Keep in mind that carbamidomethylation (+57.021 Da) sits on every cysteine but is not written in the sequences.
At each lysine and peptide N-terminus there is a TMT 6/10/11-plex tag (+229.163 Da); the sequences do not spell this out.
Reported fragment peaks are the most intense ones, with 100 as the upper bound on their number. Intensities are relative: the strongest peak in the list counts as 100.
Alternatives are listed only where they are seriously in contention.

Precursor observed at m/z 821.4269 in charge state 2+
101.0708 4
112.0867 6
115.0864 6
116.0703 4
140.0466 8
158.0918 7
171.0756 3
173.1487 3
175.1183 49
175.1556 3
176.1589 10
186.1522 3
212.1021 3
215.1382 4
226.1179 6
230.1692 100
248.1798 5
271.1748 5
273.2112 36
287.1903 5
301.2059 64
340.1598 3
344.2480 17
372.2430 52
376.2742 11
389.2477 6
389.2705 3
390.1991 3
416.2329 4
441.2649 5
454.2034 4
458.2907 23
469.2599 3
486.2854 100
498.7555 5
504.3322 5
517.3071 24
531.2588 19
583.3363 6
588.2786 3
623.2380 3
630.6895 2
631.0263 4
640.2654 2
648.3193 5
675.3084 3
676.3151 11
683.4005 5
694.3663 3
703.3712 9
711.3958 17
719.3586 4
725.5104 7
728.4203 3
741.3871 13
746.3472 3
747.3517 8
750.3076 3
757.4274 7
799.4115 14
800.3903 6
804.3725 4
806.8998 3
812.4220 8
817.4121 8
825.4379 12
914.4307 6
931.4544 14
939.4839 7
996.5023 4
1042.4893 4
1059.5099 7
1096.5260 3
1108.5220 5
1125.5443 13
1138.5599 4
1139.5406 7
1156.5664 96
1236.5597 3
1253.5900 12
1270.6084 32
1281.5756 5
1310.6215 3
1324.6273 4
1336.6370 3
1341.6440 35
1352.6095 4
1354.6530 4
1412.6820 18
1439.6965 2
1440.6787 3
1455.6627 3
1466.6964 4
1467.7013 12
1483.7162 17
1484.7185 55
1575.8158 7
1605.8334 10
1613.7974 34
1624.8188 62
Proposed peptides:
- AANPQNNGEQTLR: almost certain
Error: -2.5 ppm
Source protein: Uncharacterized protein (NEMVEDRAFT_v1g239775, A7RPG7)
Protein positions: 32-44
Observed mass: 1640.839 Da
Order taken from the database: none
Interpreted peaks: 175.12 (y1), 389.25 (y3), 517.31 (y4), 703.37 (y6), 817.41 (y7), 931.45 (y8), 1059.51 (y9), 1156.57 (y10), 1270.61 (y11), 1341.64 (y12), 301.21 (b1), 372.24 (b2), 486.29 (b3), 583.34 (b4), 711.40 (b5), 825.44 (b6), 939.48 (b7), 996.50 (b8), 1125.54 (b9), 1354.65 (b11), 158.09 (y1-NH3), 271.17 (y2-NH3), 800.39 (y7-NH3), 914.43 (y8-NH3), 1042.49 (y9-NH3), 1138.56 (y10-H2O), 1139.54 (y10-NH3), 1324.63 (y12-NH3), 469.26 (b3-NH3), 694.37 (b5-NH3), 1108.52 (b9-NH3), 1336.64 (b11-H2O), 273.21 (a1), 344.25 (a2), 458.29 (a3), 683.40 (a5), 812.42 (precursor-H2O++), 212.10 (int(NP)), 215.14 (int(TL)), 226.12 (int(PQ)), 340.16 (int(NPQ)), 454.20 (int(NPQN)), 640.27 (int(PQNNGE)), 101.07 (Q immonium), 112.09 (R-NH3 immonium), 230.17 (tag ion)

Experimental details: This sample is of Nematostella vectensis origin. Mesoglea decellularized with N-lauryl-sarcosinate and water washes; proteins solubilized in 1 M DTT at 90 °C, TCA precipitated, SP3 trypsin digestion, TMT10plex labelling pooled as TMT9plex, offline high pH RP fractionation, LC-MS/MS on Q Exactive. Experimental condition: material: decellularized mesoglea (extracellular matrix). The proteins were cleaved with trypsin. Spectra from Q Exactive.